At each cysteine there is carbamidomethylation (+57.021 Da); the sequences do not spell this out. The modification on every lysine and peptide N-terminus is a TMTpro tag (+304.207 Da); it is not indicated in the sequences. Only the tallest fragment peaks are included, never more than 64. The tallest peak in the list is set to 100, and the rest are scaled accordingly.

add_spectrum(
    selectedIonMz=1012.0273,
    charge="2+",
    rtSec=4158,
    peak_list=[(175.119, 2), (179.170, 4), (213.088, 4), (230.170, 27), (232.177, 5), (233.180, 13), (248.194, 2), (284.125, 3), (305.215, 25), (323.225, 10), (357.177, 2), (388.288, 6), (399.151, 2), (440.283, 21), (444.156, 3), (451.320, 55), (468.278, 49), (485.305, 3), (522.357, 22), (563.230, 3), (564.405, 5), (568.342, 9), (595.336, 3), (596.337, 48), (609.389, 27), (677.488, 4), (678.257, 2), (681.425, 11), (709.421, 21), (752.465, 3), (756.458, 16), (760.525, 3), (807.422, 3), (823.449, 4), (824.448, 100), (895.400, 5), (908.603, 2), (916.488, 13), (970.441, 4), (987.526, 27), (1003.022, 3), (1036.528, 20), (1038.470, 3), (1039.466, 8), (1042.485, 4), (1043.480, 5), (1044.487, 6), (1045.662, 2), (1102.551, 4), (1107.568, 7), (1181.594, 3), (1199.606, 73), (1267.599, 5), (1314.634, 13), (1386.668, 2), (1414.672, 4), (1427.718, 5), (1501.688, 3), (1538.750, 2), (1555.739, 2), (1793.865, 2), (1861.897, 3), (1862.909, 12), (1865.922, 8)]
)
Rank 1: YQIDPDACFSAK - near certain
Mods: only the fixed ones; Formula: C78[13C]14H141N17[15N]4O27S; Calculated monoisotopic mass: 2022.0378 Da; Precursor error: +1.1 ppm; Share of listed intensity explained: 79%; Bonds covered: 11 of 11; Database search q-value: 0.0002; Protein: Non-selective voltage-gated ion channel VDAC1 (VDAC1, P21796); Protein's organism: Homo sapiens; Neutral mass: 2022.040 Da
Identified fragments: b4 at 824.448, y8 at 1199.606, y1 at 451.320, b1 at 468.278, b2 at 596.337, y3 at 609.389, y6 at 987.526, cleaved tag at 305.215, y2 at 522.357, a1 at 440.283, b3 at 709.421, b6 at 1036.528, y4 at 756.458, y9 at 1314.634, y5 at 916.488, a3 at 681.425, a2 at 568.342, b7 at 1107.568, b8 at 1267.599, y10 at 1427.718, internal DP at 213.088, b9 at 1414.672, y7 at 1102.551, y8-H2O at 1181.594, internal PDA at 284.125, p-H2O^2 at 1003.022, b10 at 1501.688, b4-NH3 at 807.422, internal PDAC at 444.156, internal PDACFS at 678.257, y11-NH3 at 1538.750, a9 at 1386.668, internal QID at 357.177, internal DPDA at 399.151

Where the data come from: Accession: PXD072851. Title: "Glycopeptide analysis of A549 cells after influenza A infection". The proteins underwent trypsin digestion. Fragmentation was carried out by HCD.